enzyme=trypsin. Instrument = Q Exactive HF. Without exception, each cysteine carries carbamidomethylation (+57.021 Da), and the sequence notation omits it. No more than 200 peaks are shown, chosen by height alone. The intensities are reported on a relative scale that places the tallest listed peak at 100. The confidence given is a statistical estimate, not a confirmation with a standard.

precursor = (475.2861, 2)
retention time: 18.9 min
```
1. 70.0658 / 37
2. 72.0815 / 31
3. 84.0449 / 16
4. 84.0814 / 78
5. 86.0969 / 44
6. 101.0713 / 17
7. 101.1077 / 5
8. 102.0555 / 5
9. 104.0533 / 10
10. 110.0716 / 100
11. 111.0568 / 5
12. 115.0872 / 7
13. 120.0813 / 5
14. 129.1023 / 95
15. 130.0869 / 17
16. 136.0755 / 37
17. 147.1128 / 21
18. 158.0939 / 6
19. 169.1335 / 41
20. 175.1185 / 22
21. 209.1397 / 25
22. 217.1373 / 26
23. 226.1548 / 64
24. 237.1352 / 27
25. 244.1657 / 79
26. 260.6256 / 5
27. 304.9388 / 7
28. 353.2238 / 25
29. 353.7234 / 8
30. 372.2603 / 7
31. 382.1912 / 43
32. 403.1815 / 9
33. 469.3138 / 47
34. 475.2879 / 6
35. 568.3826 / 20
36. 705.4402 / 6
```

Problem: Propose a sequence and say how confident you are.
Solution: LMHVPKPK - 99%

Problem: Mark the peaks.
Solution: 70.0658 = Imm-P | 72.0815 = Imm-V | 84.0814 = Imm-K-NH3 | 86.0969 = Imm-L/I | 101.1077 = Imm-K | 104.0533 = Imm-M | 110.0716 = Imm-H | 129.1023 = y1-H2O | 130.0869 = y1-NH3 | 147.1128 = y1 | 209.1397 = internal HV-CO | 217.1373 = a2 | 226.1548 = y2-H2O | 237.1352 = internal HV | 244.1657 = y2 | 353.2238 = y6²⁺ | 353.7234 = y6²⁺+i | 372.2603 = y3 | 382.1912 = b3 | 469.3138 = y4 | 475.2879 = prec²⁺ | 568.3826 = y5 | 705.4402 = y6

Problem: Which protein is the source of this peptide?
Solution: Ribosomal protein (DPMN_054621, A0A9D4CQ79), residues 50 to 57.